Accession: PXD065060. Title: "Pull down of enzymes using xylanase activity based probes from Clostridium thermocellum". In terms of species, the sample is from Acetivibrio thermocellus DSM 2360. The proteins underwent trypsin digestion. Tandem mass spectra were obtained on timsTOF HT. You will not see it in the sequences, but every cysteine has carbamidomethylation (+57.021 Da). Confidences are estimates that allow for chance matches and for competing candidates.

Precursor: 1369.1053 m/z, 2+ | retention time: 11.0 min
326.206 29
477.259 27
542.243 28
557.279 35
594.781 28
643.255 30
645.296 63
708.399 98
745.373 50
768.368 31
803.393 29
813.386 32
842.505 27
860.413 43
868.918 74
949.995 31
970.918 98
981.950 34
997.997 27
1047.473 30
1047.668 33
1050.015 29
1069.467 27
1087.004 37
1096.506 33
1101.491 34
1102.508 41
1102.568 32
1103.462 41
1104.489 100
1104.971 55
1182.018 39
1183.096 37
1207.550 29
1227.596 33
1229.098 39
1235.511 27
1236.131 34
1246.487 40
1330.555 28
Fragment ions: none
Peptide: unidentified
Precursor neutral mass: 2736.196 Da